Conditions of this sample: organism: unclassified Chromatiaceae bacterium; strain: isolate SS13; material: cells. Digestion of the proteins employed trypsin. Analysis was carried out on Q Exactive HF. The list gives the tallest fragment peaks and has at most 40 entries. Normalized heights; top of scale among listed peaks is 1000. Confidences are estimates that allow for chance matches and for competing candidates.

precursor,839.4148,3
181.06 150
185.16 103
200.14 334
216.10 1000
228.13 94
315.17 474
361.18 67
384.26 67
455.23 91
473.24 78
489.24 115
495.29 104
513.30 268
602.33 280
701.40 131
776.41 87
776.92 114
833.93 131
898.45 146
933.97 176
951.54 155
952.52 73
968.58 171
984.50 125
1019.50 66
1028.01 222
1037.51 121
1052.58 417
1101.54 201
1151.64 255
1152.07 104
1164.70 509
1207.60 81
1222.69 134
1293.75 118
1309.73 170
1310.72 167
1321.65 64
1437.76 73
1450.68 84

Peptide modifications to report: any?
Negative.

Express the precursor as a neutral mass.
2515.223 Da = 3 × (m/z − 1.00728).

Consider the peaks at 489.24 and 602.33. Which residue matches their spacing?
Measured gap 113.09 versus residue mass 113.08: a match to leucine or isoleucine (L/I).

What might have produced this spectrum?
* SQVFSTAEDNQSAVTIHVLQGER	99%

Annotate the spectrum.
200.14 is internal QV-CO, 216.10 is b2, 228.13 is internal QV, 315.17 is b3, 361.18 is y3, 489.24 is y4, 602.33 is y5, 701.40 is y6, 776.41 is y14^2+, 833.93 is y15^2+, 898.45 is y16^2+, 933.97 is y17^2+, 951.54 is y8, 984.50 is y18^2+, 1019.50 is y19-NH3^2+, 1028.01 is y19^2+, 1052.58 is y9, 1101.54 is y20^2+, 1151.64 is y10, 1222.69 is y11, 1309.73 is y12, 1437.76 is y13

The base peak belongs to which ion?
That peak, m/z 216.10, is b2: the first 2 residues (SQ), charge 1+.

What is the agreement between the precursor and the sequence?
By calculation the m/z is 839.4174, which means an error of -3.1 ppm.

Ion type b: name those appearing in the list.
b2 and b3.

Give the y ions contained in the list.
y3, y4, y5, y6, y8, y9, y10, y11, y12, y13, y14, y15, y16, y17, y18, y19 and y20.